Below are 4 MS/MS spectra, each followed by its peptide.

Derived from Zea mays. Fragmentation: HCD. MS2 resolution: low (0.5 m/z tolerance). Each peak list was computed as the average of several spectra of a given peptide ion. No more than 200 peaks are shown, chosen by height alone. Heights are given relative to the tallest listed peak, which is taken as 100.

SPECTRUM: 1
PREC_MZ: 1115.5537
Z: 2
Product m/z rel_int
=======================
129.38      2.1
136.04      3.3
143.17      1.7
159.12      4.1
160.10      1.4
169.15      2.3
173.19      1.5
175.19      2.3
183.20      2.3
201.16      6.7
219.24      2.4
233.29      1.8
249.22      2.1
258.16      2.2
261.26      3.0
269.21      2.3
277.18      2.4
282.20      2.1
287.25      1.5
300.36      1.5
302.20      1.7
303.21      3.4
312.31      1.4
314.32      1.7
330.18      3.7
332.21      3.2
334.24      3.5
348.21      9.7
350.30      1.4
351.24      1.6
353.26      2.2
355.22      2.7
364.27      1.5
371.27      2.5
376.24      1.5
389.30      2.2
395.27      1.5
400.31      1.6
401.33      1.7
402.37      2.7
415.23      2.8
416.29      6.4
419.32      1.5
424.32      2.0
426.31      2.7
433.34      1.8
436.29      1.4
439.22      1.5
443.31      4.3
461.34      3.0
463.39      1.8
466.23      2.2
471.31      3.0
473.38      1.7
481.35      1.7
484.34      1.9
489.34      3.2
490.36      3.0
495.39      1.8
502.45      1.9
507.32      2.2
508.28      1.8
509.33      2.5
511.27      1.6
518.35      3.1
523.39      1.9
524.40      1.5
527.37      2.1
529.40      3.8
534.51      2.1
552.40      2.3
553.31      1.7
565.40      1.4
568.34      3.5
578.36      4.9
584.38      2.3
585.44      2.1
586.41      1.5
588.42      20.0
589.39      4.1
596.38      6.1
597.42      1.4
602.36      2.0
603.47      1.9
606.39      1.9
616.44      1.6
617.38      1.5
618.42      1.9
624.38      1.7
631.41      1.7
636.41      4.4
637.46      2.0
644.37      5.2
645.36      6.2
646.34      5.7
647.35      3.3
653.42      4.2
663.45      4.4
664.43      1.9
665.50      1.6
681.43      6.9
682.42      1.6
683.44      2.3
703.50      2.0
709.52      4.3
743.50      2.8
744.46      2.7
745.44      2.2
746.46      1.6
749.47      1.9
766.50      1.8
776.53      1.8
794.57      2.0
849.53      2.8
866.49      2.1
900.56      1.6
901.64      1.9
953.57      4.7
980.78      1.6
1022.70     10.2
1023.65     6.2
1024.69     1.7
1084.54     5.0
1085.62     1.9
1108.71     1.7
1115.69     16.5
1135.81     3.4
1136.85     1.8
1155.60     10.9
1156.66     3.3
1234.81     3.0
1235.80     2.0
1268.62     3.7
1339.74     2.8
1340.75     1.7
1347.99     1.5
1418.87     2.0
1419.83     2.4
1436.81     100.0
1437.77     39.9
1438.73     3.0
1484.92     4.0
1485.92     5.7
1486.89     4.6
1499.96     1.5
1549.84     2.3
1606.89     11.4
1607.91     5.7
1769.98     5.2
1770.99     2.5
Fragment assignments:
y(13): 1436.81
y(13) M+1: 1437.77
y(5): 588.42
y(15): 1606.89
y(10): 1155.60
b(3): 348.21
b(6): 681.43
b(2): 201.16
a(5): 596.38
y(15) M+1: 1607.91
y(16): 1769.98
y(9): 1084.54
y(10)(2+): 578.36
y(8): 953.57
b(6)-H2O: 663.45
b(4)-H2O: 443.31
a(6): 653.42
y(5) M+1: 589.39
immonium W: 159.12
y(11): 1268.62
b(3)-H2O: 330.18
y(3): 303.21
y(10) M+1: 1156.66
b(4): 461.34
y(12): 1339.74
y(7)-NH3: 849.53
y(4): 402.37
y(16) M+1: 1770.99
y(13)-NH3: 1419.83
y(14): 1549.84
b(2)-H2O: 183.20
y(1): 175.19
y(7): 866.49
b(6)-H2O M+1: 664.43
y(9) M+1: 1085.62
y(12) M+1: 1340.75
b(6) M+1: 682.42
Candidate peptides:
- EAFLYGIPAIAMSYDWVAGR (prob. 0.99)
Chemical formula: C105H152N24O28S; Order taken from the database: E1-A2, Y14-D15, A18-G19

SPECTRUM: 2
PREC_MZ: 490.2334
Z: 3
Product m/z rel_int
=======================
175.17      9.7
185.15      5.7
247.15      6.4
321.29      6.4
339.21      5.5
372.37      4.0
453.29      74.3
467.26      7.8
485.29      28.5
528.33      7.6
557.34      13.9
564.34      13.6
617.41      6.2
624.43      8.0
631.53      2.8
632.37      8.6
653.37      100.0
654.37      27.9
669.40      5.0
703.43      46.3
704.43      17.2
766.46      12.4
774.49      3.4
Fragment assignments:
y(5): 653.37
y(3): 453.29
b(6): 703.43
b(4): 485.29
y(5) M+1: 654.37
b(6) M+1: 704.43
y(9)(2+): 557.34
y(4)-H2O: 564.34
y(6): 766.46
b(4)-H2O: 467.26
a(5): 528.33
b(3)-NH3: 339.21
Candidate peptides:
- AFHEAFLAEYRD (prob. 0.90)
Chemical formula: C68H93N17O20; Order taken from the database: A1-H3, A5-F6, A8-E9, Y10-D12

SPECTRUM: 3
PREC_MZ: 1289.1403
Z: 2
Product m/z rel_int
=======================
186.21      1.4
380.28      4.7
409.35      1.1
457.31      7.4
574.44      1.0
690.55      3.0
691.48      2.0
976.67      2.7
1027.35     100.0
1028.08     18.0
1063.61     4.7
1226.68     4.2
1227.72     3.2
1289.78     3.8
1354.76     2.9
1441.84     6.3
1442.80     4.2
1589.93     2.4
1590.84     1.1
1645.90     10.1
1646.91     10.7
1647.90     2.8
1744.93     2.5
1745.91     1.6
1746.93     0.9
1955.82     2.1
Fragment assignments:
y(19)(2+): 1027.35
y(15) M+1: 1646.91
y(15): 1645.90
y(4): 457.31
y(13): 1441.84
b(4)-NH3: 380.28
y(10): 1063.61
y(11): 1226.68
y(13) M+1: 1442.80
y(11) M+1: 1227.72
y(12): 1354.76
y(9): 976.67
y(16): 1744.93
y(16) M+1: 1745.91
Candidate peptides:
- ELPGQPPNVGFSQYSGYVTVNPAR (prob. 0.90)
Chemical formula: C116H173N31O36; Order taken from the database: E1-Q5, P6-N8, G10-F11, G16-V20, N21-R24

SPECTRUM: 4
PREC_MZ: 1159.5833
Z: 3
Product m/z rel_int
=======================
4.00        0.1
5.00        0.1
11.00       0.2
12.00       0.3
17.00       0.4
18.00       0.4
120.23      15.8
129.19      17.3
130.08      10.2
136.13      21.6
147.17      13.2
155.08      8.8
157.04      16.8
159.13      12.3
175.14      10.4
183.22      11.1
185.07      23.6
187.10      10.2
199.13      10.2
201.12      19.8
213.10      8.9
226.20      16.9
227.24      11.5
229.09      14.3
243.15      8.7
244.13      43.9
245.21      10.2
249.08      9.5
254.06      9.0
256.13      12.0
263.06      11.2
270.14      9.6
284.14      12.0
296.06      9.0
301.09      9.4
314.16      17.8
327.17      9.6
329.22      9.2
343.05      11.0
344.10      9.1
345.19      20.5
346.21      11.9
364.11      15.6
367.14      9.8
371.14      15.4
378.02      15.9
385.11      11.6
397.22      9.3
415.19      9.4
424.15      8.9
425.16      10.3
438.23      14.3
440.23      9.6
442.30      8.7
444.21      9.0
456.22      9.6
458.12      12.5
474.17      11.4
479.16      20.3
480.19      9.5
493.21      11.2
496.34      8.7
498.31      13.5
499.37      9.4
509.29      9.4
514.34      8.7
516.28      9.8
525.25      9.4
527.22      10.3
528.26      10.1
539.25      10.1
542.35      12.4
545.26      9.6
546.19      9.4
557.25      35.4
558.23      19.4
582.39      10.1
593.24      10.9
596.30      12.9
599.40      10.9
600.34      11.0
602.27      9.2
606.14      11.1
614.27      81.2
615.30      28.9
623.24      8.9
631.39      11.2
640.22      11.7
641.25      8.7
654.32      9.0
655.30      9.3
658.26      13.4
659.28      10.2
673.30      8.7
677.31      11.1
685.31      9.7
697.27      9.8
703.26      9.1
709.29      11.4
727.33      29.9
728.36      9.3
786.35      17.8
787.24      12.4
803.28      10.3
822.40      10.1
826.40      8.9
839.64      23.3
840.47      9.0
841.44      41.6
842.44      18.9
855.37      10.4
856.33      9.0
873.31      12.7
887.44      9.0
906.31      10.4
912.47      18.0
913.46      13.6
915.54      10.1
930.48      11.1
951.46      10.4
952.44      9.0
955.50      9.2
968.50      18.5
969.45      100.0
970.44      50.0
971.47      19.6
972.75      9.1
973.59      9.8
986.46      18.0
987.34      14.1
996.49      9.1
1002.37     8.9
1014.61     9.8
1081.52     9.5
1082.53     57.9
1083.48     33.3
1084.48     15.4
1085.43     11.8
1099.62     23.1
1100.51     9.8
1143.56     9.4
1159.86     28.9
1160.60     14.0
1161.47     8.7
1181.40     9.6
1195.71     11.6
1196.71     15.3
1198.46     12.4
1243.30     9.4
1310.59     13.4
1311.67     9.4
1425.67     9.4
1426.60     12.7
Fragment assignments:
y(10): 969.45
y(6): 614.27
y(11): 1082.53
y(10) M+1: 970.44
y(2): 244.13
y(8): 841.44
y(5): 557.25
y(11) M+1: 1083.48
y(7): 727.33
y(6) M+1: 615.30
b(2): 185.07
b(11): 1099.62
immonium Y: 136.13
y(3): 345.19
y(8) M+1: 842.44
b(10)-H2O: 968.50
y(9): 912.47
b(10): 986.46
b(8): 786.35
b(10) M+1: 987.34
b(7): 658.26
y(13): 1310.59
y(1): 147.17
y(6)-H2O: 596.30
b(9): 873.31
b(5): 458.12
b(3): 256.13
y(12): 1195.71
b(9)-H2O: 855.37
y(10)-H2O: 951.46
b(6)-H2O: 527.22
y(5)-H2O: 539.25
b(11) M+1: 1100.51
y(3)-H2O: 327.17
b(6): 545.26
b(11)-H2O: 1081.52
y(14): 1425.67
y(13) M+1: 1311.67
y(7) M+1: 728.36
Candidate peptides:
- ALASDSLQSLIVEYAELTM(ox)DDILGANIGPDTPK (prob. 0.99)
Chemical formula: C151H246N36O55S; Order taken from the database: A1-L2, S4-D5, V12-M19, P29-D30